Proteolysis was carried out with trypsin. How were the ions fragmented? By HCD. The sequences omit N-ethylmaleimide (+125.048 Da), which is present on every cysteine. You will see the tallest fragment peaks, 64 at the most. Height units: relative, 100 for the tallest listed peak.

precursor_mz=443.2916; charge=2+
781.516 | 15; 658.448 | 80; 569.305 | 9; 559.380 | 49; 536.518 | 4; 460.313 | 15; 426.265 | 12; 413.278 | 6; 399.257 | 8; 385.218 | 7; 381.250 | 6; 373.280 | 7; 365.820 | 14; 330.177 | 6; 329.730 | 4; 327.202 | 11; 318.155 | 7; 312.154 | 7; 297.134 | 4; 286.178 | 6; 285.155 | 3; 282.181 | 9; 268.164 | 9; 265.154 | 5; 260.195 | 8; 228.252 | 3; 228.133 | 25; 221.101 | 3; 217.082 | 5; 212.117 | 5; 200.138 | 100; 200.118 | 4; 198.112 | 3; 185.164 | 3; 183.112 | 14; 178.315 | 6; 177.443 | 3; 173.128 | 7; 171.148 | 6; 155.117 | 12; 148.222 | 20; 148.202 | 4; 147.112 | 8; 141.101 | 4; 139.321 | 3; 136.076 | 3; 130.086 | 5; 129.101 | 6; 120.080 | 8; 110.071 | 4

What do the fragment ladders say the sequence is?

Neutral precursor mass: 884.569 Da, from m/z 443.2916 at charge 2+.

y ladder, read from the C-terminal end, beginning with water plus a proton (19.018):
y1 147.112: +128.094 = K
y2 260.195: +113.083 = L/I
y3 373.280: +113.085 = L/I
y4 460.313: +87.033 = S
y5 559.380: +99.067 = V
y6 658.448: +99.068 = V
Delta (MH+ - last y): 227.13 = possibly A + R, or L/I + N, or Q + V

b series | from N-terminus | start H+ (1.007):
b2 228.133: +227.126 = possibly A + R, or L/I + N, or Q + V
b3 327.202: +99.069 = V
b4 426.265: +99.063 = V

The steps fix [gap 227.126]VVSLLK, where a mass stands for residues that they leave open. L = Leu or Ile.

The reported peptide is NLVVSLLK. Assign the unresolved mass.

NL weighs 227.127, for the gap of 227.126.
Peptide mass: 884.570 Da (calculated).

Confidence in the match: 0.99
Interpreted peaks:
- 200.138: a(2)
- 658.448: y(6)
- 559.380: y(5)
- 228.133: b(2)
- 460.313: y(4)
- 426.265: b(4)
- 327.202: b(3)
- 260.195: y(2)
- 399.257: int LVVS
- 147.112: y(1)
- 373.280: y(3)
- 413.278: int VSLL
- 129.101: y(1)-H2O
- 130.086: y(1)-NH3
- 329.730: y(6)++